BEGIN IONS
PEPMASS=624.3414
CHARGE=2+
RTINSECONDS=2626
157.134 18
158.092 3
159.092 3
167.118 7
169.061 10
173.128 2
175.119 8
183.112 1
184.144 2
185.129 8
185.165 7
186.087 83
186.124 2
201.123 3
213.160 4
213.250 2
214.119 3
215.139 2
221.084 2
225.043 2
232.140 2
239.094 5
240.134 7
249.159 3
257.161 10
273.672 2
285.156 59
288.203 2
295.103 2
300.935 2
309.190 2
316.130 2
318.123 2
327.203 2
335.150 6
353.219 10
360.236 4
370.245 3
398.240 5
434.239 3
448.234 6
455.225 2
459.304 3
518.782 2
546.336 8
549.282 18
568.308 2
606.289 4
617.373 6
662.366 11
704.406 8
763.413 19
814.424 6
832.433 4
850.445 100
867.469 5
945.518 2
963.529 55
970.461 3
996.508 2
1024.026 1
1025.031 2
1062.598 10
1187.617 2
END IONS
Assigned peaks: 158.092 a2, 169.061 b2-NH3, 173.128 internal-IS-CO, 175.119 y1, 183.112 internal-IS-H2O, 185.165 internal-VI-CO, 186.087 b2, 186.124 internal-NV-CO, 201.123 internal-IS, 213.160 internal-VI, 214.119 internal-NV, 215.139 internal-TL, 257.161 a3, 285.156 b3, 318.123 y2-NH3, 327.203 internal-NVI, 335.150 y2, 370.245 a4, 398.240 b4, 448.234 y3, 549.282 y4, 568.308 b6-H2O, 662.366 y5, 763.413 y6, 832.433 y7-H2O, 850.445 y7, 945.518 y8-H2O, 963.529 y8, 1062.598 y9
Best candidate: ANVISTLTLC[Carbamidomethyl]R (firm, 99%)
Modifications: carbamidomethylation on C10; Calculated monoisotopic mass: 1246.6704 Da; Intensity explained: 76%; Bonds covered: 9 of 10; Precursor neutral mass: 1246.668 Da; Order not fixed by the main ion series: A1-N2

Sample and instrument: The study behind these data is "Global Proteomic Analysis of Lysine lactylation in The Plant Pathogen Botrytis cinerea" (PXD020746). Proteome-wide survey of lysine lactylation in the necrotrophic plant pathogen Botrytis cinerea. Mycelial proteins from a pooled set of cultures were digested, lactylated peptides were enriched with a pan anti-lactyllysine antibody and identified by LC-MS/MS; there is no comparison between conditions. Sample conditions: organism: Botrytis cinerea; strain: B05.10; material: mycelium; genotype: wild type; medium: YEPD; extract: anti-lactyllysine enriched tryptic peptides. Enzyme used for proteolysis: trypsin. For these measurements the instrument was Q Exactive HF and fragmentation was done by HCD.